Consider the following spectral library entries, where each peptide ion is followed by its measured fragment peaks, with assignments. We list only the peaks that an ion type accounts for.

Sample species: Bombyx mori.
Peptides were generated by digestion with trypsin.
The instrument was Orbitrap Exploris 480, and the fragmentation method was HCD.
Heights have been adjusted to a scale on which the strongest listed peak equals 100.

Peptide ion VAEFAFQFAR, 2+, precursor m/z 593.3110
143.1189; 58 "a2"
171.1141; 100 "b2"
175.1204; 37 "y1"
300.1573; 14 "b3"
521.2909; 11 "y4"
665.3288; 10 "b6"
668.3592; 29 "y5"
739.3982; 32 "y6"
886.4637; 30 "y7"
1015.5146; 31 "y8"
1086.5461; 20 "y9"
ID confidence: very strong

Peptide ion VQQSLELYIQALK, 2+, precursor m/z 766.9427
188.1045; 29 "int QS-CO"
198.0887; 19 "int QS-H2O"
200.1409; 16 "a2"
201.1250; 12 "int SL"
211.1091; 42 "b2-NH3"
215.1404; 22 "int LE-CO"
216.0994; 42 "int QS"
228.1359; 100 "b2"
242.1529; 11 "int IQ"
243.1361; 13 "int LE"
257.1261; 17 "int QQ"
260.1981; 16 "y2"
313.1901; 12 "int IQA"
330.1712; 9 "int SLE"
331.2366; 19 "y3"
356.1911; 16 "b3"
442.2730; 12 "y4-NH3"
443.2502; 12 "int SLEL"
459.2974; 31 "y4"
476.2570; 12 "int YIQA"
572.3835; 31 "y5"
644.3794; 9 "y11-H2O++"
708.4092; 10 "y12-H2O++"
735.4468; 43 "y6"
848.5331; 37 "y7"
977.5760; 43 "y8"
1090.6567; 22 "y9"
1177.6932; 44 "y10"
1288.7288; 25 "y11-NH3"
1305.7488; 37 "y11"
ID confidence: very strong

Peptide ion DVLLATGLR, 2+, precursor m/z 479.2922
158.0942; 9 "y1-NH3"
175.1202; 37 "y1"
187.1090; 100 "a2"
215.1040; 63 "b2"
328.1902; 24 "b3"
446.2747; 21 "y4"
517.3135; 77 "y5"
630.3983; 65 "y6"
743.4835; 52 "y7"
ID confidence: very strong

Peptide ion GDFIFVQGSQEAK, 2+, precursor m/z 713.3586
173.0573; 8 "b2"
201.1247; 7 "y2-NH3"
218.1517; 19 "y2"
273.1220; 7 "int QGS"
292.1318; 9 "a3"
302.1156; 5 "b3-H2O"
320.1266; 100 "b3"
329.1878; 7 "y3-H2O"
347.1931; 8 "y3"
402.1672; 5 "int GSQE"
405.2176; 12 "a4"
433.2122; 14 "b4"
475.2581; 7 "y4"
562.2886; 8 "y5"
602.2855; 6 "y6-NH3"
619.3094; 35 "y6"
729.3629; 7 "y7-H2O"
730.3488; 29 "y7-NH3"
747.3682; 20 "y7"
846.4394; 24 "y8"
993.5098; 20 "y9"
ID confidence: very strong

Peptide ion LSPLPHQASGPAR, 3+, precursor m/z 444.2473
158.0935; 100 "y1-NH3"
173.1297; 71 "a2"
175.1206; 84 "y1"
201.1252; 39 "b2"
363.1790; 13 "int PHQ"
400.2299; 14 "y4"
412.2188; 58 "y8++"
451.7373; 12 "y9-H2O++"
460.7415; 75 "y9++"
487.2661; 32 "y5"
558.3024; 54 "y6"
609.3224; 12 "y12++"
669.3380; 13 "y7-NH3"
686.3633; 89 "y7"
823.4200; 23 "y8"
920.4777; 59 "y9"
ID confidence: very strong